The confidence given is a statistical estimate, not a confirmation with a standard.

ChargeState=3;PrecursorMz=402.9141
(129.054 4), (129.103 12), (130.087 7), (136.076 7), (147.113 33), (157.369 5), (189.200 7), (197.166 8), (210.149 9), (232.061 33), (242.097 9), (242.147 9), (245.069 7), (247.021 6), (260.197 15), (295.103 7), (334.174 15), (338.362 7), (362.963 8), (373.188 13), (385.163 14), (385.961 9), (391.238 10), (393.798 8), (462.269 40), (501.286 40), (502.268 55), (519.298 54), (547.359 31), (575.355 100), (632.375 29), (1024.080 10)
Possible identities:
- KLGYLIQMLK, 99%
Modified residues: none
Calculated mass: 1205.7206 Da
Error: -0.1 ppm
Backbone bonds with an ion: 6 of 9
Protein: Ectonucleotide pyrophosphatase/phosphodiesterase family member 5 (ENPP5, Q9UJA9)
Location: 214-223
Protein's organism: Homo sapiens
Precursor neutral mass: 1205.720 Da
Order not fixed by the main ion series: K1-Y4
Peak annotations: y1-H2O 129.103, y1-NH3 130.087, imm(Y) 136.076, y1 147.113, y2 260.197, int(LGY) 334.174, int(IQM) 373.188, y3 391.238, b4 462.269, y4-H2O 501.286, y4-NH3 502.268, y4 519.298, a5 547.359, b5 575.355, y5 632.375

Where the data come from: The sample was prepared from Homo sapiens. Proteolysis was carried out with trypsin. Fragmentation method: HCD.